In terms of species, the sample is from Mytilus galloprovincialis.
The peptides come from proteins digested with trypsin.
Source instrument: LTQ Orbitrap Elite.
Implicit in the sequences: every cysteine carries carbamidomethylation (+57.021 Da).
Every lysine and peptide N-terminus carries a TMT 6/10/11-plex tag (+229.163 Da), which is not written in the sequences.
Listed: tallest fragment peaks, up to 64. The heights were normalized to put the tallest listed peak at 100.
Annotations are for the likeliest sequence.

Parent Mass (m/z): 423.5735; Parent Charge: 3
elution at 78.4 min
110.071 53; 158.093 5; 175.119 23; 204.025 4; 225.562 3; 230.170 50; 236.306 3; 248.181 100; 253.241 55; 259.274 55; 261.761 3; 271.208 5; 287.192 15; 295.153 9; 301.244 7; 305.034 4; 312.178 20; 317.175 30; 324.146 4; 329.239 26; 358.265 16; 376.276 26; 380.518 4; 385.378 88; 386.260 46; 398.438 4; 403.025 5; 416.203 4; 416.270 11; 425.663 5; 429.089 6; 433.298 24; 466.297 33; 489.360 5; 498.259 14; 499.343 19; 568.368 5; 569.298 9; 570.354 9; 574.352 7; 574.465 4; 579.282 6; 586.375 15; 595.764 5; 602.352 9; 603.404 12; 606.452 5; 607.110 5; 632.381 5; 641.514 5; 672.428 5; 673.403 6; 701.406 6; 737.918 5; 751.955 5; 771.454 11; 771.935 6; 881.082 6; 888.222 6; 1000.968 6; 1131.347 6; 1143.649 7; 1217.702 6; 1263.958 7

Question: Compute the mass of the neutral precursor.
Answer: Neutral mass: 1267.699 Da; formula: (m/z − 1.00728) × 3.

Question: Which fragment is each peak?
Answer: Imm-H 110.071; y1-17 158.093; y1 175.119; intact tag 230.170; b1 287.192; y2-17 295.153; y2 312.178; a2 358.265; b2 386.260; y3 498.259; b3 499.343; b4-18 568.368; y4 569.298; b4 586.375; b6 771.454

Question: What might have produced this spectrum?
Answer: GVLSNAWHR
Match confidence: secure, 99%
Lower-ranked matches: nothing close

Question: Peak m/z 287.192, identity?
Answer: m/z 287.192 is identified as b1, representing the first residue (G), charge 1+.